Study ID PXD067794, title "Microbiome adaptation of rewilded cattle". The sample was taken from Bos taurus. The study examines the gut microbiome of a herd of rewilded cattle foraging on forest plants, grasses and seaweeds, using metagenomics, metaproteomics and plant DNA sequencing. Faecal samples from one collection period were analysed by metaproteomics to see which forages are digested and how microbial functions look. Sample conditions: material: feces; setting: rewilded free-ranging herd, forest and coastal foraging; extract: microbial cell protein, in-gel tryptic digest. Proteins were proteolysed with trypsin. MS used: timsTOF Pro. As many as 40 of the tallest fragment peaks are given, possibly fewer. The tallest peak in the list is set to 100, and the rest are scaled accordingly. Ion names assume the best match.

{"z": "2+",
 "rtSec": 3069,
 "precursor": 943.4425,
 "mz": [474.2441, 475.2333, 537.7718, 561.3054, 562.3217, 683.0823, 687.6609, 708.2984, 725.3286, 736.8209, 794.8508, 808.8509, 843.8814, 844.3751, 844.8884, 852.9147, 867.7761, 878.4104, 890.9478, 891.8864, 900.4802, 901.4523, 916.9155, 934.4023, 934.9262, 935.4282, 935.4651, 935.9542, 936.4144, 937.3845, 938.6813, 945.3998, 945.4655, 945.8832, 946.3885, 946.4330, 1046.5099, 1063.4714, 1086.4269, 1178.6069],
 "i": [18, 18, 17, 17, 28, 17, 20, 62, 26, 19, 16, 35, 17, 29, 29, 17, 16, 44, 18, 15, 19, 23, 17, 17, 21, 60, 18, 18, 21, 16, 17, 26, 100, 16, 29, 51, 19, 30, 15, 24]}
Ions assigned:
b(6)+: 561.31
y(6)+: 708.30
y(13)++: 736.82
y(15)++: 808.85
y(16)++: 844.38
y(8)+: 878.41
prec-NH3++: 934.93
y(10)+: 1063.47
b(12)+: 1178.61
Peptide: VVASGFDFANGISM(ox)SPDR
Est. probability: 90%
Alternative assignments: nothing close
Chemical formula: C81H124N22O28S | Precursor mass error: +1.5 ppm | Explained intensity: 27% | Cleavages seen: 7 of 17 | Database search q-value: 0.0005 | From protein: Paraoxonase (PON1, Q2KIW1) | Protein positions: 215-232 | Taxon: Bos taurus | Observed mass: 1884.870 Da